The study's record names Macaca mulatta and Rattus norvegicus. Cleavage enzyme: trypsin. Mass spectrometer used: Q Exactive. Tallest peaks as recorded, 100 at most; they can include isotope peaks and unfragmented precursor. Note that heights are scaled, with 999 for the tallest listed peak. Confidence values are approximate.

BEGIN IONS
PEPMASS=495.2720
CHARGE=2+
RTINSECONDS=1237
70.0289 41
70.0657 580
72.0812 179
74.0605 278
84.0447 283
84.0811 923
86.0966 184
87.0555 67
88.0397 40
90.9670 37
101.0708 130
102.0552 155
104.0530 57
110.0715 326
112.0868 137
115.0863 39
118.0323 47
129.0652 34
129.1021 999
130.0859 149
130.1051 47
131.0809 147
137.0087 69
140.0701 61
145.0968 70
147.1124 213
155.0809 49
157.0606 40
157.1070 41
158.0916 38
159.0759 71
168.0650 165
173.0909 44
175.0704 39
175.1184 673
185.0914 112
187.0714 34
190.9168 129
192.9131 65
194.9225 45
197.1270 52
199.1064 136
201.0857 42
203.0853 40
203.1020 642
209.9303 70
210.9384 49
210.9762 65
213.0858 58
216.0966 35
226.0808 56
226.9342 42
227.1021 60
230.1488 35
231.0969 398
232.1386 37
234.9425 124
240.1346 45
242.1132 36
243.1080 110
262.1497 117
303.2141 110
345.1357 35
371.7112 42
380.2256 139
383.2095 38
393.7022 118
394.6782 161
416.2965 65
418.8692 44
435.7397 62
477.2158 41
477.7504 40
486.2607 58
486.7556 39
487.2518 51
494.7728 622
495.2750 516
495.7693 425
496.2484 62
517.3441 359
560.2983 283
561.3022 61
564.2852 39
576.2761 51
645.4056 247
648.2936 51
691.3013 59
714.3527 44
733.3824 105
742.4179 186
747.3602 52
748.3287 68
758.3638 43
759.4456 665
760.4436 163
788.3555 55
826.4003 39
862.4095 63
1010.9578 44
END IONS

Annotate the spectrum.
mz,ion
74.0605,a1
84.0447,imm. E-H2O
84.0811,imm. K-NH3
86.0966,imm. L/I
87.0555,imm. N
101.0708,imm. Q
102.0552,imm. E
112.0868,imm. R-NH3
157.1070,y1-H2O
158.0916,y1-NH3
175.1184,y1
203.1020,a2
213.0858,b2-H2O
231.0969,b2
303.2141,y2
345.1357,b3
371.7112,y6-NH3++
380.2256,y6++
416.2965,y3
435.7397,y7-H2O++
486.2607,p-H2O++
486.7556,p-NH3++
517.3441,y4
645.4056,y5
742.4179,y6-NH3
759.4456,y6
760.4436,y6 isotope

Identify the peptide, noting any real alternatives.
TENQTIKR
Chance of being right: 99%

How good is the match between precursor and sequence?
The calculated m/z comes out at 495.2724, for an error of -0.7 ppm.